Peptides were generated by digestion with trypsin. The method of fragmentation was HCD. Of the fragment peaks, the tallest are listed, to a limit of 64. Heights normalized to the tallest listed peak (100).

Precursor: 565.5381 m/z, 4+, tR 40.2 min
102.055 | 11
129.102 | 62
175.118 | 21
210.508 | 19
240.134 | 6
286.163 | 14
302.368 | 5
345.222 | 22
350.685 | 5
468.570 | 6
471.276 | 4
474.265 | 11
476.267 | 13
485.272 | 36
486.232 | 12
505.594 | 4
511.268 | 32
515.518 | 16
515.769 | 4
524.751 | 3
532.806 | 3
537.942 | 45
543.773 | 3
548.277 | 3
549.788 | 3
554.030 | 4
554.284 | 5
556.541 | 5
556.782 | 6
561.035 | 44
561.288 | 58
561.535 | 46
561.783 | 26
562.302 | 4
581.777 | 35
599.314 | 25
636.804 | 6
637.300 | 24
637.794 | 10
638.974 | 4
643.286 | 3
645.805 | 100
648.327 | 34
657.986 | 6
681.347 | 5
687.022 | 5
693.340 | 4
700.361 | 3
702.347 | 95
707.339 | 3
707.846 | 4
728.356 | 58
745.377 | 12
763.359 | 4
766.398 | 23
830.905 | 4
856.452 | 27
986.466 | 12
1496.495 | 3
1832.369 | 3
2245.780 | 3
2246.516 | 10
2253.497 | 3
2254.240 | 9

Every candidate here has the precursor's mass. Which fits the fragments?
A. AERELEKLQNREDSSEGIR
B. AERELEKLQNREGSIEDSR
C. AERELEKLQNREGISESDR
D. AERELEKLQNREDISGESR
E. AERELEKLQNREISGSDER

The peptide is AERELEKLQNREDSSEGIR (A).

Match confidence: secure, 99%
Peak labels:
ion	m/z
y1	175.118
y3	345.222
y4	474.265
y5	561.288
y6	648.327
y7	763.359
y9++	524.751
y10++	581.777
y11++	645.805
y12++	702.347
y12+++	468.570
y13++	766.398
y13+++	511.268
y14++	830.905
y14+++	554.284
y17+++	687.022
y17++++	515.518
b4	486.232
b5	599.314
b6	728.356
b7	856.452
b8++	485.272
b13+++	537.942
b16+++	638.974
b17++	986.466
b17+++	657.986
y11-H2O++	636.804
y11-NH3++	637.300
y12-H2O++	693.340
b8-H2O++	476.267
a6	700.361
precursor-H2O++++	561.035
imm(E)	102.055
y17++++ isotope	515.769